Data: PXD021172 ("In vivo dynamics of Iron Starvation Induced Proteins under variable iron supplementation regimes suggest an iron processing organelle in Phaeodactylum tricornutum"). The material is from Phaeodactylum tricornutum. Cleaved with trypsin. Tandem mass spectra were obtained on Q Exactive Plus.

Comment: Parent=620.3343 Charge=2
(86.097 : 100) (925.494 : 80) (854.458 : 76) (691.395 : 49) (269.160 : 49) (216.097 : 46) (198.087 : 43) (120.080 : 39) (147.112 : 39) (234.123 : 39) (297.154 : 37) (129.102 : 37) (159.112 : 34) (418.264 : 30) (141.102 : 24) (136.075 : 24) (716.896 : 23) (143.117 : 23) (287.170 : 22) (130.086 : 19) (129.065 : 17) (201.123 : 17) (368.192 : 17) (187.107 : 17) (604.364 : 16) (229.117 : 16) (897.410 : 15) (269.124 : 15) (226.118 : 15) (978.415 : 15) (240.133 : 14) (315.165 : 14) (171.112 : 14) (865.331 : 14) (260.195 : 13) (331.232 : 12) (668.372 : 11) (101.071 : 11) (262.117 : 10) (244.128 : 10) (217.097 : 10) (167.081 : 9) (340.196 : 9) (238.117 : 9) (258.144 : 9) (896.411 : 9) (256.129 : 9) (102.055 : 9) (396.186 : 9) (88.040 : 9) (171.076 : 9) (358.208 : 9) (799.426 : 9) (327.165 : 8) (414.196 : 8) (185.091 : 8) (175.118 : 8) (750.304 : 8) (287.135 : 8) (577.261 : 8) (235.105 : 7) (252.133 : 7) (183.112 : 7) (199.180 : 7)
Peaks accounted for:
147.11  y1 +K
260.20  y2 +I
331.23  y3 +A
418.26  y4 +S
604.36  y6 +SV
691.40  y7 +S
854.46  y8 +Y
925.49  y9 +A
129.07  b2 +AG
216.10  b3 +S
315.17  b4 +V
129.10  y1-H2O
130.09  y1-NH3
198.09  b3-H2O
297.15  b4-H2O
368.19  b5-H2O
101.07  a2
287.17  a4
143.12  internal-VA-CO
159.11  internal-SV-CO
171.11  internal-VA
187.11  internal-SV
226.12  internal-GSV-H2O
235.11  internal-AY
240.13  internal-SVA-H2O
244.13  internal-GSV
258.14  internal-SVA
86.10  imm L/I
136.08  imm Y
Hits:
1) AGSVAYSSVSAIK, probability 99%
Formula: C54H90N14O19; Precursor error: +2.7 ppm; Source protein: ABC transmembrane type-1 domain-containing protein (PTTT1_LOCUS41028, A0A8J9TUR2); Species: Phaeodactylum tricornutum; Residues whose order the peaks leave open: A1-G2, S8-V9